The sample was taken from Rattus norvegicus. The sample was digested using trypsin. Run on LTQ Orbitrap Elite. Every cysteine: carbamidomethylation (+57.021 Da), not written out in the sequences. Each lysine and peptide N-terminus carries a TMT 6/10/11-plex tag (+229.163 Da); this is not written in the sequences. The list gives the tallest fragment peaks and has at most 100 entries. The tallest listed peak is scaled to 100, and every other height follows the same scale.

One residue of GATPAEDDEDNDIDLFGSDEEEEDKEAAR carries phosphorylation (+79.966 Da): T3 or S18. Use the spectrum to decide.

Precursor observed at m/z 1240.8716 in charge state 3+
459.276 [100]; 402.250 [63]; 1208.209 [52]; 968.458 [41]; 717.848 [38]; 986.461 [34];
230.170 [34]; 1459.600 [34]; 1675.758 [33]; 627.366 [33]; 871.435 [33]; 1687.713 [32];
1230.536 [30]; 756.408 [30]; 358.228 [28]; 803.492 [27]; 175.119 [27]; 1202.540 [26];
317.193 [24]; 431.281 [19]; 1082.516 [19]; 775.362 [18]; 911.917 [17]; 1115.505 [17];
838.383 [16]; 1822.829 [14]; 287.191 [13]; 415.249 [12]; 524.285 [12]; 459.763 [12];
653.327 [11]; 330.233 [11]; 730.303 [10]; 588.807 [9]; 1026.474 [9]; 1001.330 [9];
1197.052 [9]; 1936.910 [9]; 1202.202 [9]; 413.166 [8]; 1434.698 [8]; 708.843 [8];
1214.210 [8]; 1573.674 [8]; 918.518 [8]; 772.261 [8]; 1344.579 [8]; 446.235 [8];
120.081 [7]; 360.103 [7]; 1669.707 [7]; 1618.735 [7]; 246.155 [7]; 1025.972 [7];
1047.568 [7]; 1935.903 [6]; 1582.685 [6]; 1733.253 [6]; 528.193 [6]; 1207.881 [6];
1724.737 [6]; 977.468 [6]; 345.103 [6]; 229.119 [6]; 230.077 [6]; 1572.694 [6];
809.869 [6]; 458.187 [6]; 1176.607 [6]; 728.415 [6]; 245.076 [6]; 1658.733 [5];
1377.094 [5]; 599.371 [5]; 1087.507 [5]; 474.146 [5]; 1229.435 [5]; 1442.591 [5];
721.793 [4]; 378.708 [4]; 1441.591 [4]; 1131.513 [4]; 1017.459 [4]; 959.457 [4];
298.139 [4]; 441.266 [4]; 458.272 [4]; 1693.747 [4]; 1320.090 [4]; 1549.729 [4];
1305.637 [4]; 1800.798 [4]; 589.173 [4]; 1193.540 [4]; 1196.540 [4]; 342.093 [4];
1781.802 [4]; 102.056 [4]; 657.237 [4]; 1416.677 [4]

A modification at S18 accounts for b3 at 459.276, b8 at 986.461 and b12 at 1459.600, whereas one at T3 does not. Site assignment: S18 (GATPAEDDEDNDIDLFGS(ph)DEEEEDKEAAR).

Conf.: 99%
Assignments: 102.056 -> immonium E; 120.081 -> immonium F; 175.119 -> y1; 229.119 -> int(DI); 230.077 -> int(DN); 230.170 -> intact tag; 245.076 -> int(ED); 246.155 -> y2; 287.191 -> b1; 298.139 -> int(PAE); 317.193 -> y3; 330.233 -> a2; 342.093 -> int(EDD-H2O); 345.103 -> int(DND); 358.228 -> b2; 360.103 -> int(EDD); 402.250 -> y5 2+; 413.166 -> int(PAED); 431.281 -> a3; 441.266 -> b3-H2O; 446.235 -> y4; 458.187 -> int(DNDI); 459.276 -> b3; 459.763 -> y6 2+; 474.146 -> int(DEDN); 524.285 -> y7 2+; 528.193 -> int(PAEDD); 588.807 -> y8 2+; 599.371 -> a5; 627.366 -> b5; 653.327 -> y9 2+; 657.237 -> int(PAEDDE); 708.843 -> y10-H2O 2+; 717.848 -> y10 2+; 728.415 -> a6; 756.408 -> b6; 775.362 -> y11 2+; 803.492 -> y5; 809.869 -> y12-H3PO4 2+; 838.383 -> y13-H3PO4 2+; 871.435 -> b7; 911.917 -> y14-H3PO4 2+; 918.518 -> y6; 968.458 -> b8-H2O; 986.461 -> b8; 1025.972 -> y16-H3PO4 2+; 1026.474 -> y16-H3PO4 2+ M+1; 1047.568 -> y7; 1082.516 -> y17-H3PO4 2+; 1087.507 -> a9; 1115.505 -> b9; 1131.513 -> y17 2+; 1176.607 -> y8; 1197.052 -> y19-H3PO4 2+; 1202.540 -> a10; 1208.209 -> precursor-H3PO4 3+; 1230.536 -> b10; 1305.637 -> y9; 1344.579 -> b11; 1416.677 -> y10-H2O; 1434.698 -> y10; 1441.591 -> b12-H2O; 1442.591 -> b12-H2O M+1; 1459.600 -> b12; 1549.729 -> y11; 1572.694 -> b13; 1582.685 -> y26-H3PO4 2+; 1618.735 -> y12-H3PO4; 1669.707 -> b14-H2O; 1675.758 -> y13-H3PO4; 1687.713 -> b14; 1800.798 -> b15; 1822.829 -> y14-H3PO4; 1935.903 -> y15-H3PO4; 1936.910 -> y15-H3PO4 M+1